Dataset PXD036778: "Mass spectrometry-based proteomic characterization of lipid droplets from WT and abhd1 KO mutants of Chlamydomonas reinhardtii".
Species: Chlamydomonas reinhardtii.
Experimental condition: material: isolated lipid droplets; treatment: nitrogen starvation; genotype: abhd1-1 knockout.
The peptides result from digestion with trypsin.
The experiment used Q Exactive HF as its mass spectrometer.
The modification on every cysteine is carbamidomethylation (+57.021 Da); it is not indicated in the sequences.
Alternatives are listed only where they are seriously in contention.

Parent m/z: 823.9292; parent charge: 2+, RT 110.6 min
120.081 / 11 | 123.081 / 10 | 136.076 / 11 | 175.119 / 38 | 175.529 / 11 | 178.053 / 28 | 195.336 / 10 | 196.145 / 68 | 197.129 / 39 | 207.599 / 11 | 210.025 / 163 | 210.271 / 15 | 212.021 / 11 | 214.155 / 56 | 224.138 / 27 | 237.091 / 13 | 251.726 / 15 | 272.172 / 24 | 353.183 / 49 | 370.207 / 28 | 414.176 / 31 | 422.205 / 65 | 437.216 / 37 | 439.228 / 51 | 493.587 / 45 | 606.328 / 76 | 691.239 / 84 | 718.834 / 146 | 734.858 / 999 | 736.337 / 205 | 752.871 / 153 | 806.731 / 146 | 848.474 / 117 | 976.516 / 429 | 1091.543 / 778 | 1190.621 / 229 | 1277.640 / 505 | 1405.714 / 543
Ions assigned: 175.119 (y(1) +R), 606.328 (y(5)), 848.474 (y(7) +EI), 976.516 (y(8) +Q), 1091.543 (y(9) +D), 1190.621 (y(10) +V), 1277.640 (y(11) +S), 1405.714 (y(12) +Q), 370.207 (b(3) +QIQ), 224.138 (b(2)-18), 353.183 (b(3)-17), 439.228 (b(4)-18), 214.155 (a(2)), 120.081 (immonium F)
Sequence: QIQSVDQEIFNAVR
Estimated confidence: 0.99
Chemical formula: C71H115N21O24; Calculated mass: 1645.8424 Da; Protein's organism: Chlamydomonas reinhardtii